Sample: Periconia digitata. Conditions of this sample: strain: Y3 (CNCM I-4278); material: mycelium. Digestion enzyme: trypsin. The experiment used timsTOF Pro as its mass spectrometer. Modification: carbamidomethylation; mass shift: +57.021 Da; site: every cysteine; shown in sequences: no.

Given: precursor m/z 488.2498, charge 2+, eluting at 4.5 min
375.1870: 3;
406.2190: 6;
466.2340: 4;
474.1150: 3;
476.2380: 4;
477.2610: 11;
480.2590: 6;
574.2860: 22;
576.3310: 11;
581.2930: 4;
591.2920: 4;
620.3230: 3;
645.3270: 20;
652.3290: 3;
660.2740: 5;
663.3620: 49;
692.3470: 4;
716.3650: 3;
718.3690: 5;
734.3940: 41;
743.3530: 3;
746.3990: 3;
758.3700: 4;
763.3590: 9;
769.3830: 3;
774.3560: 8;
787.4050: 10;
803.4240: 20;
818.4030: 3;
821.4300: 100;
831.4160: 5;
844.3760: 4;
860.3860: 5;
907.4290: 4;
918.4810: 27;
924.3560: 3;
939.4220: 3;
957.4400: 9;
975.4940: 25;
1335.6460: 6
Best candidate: GPSASVATGTK
Match confidence: 0.99
Competing matches: none close
Theoretical neutral mass: 974.5033 Da
Precursor mass error: -18.7 ppm
Matched intensity: 56%
Bond coverage: 6 of 10
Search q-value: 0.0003
Observed mass: 974.485 Da
Order taken from the database: A7-K11
Fragment matches:
- y5, 477.2610
- y6, 576.3310
- y7, 663.3620
- y8, 734.3940
- y9-H2O, 803.4240
- y9, 821.4300
- y10, 918.4810